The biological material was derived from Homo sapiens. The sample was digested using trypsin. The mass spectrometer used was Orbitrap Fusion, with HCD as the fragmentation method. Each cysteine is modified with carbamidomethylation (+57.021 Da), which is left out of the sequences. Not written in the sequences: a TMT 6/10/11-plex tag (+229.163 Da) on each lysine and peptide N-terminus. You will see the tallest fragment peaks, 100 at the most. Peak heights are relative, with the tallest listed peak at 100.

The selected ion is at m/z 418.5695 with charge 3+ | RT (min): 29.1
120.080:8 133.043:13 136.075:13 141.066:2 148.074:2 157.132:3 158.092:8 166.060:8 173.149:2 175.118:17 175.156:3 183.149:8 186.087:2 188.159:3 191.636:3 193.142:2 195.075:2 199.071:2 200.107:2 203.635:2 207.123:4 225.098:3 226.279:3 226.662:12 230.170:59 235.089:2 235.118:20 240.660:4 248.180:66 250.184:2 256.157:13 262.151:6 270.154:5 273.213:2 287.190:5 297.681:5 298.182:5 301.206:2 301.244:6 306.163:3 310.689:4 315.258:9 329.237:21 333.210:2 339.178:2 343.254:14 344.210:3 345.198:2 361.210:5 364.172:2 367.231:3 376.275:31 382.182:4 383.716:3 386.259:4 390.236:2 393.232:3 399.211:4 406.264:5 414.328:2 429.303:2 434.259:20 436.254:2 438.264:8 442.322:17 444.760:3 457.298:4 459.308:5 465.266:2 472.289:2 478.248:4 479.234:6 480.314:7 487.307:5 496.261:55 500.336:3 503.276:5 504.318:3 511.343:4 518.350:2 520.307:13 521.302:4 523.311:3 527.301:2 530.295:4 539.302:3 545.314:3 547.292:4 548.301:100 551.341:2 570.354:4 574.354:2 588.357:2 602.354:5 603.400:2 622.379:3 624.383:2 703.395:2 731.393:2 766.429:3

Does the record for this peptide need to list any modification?
No, none.

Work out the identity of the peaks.
175.12 y1
262.15 y2
399.21 y3
200.11 y3^2
496.26 y4
287.19 b1
434.26 b2
548.30 b3
158.09 y1-NH3
382.18 y3-NH3
478.25 y4-H2O
479.23 y4-NH3
530.30 b3-H2O
406.26 a2
520.31 a3
120.08 immonium F
230.17 tag ion

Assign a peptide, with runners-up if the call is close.
GFNPIPHSR, probability 99%

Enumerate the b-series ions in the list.
b1, b2 and b3.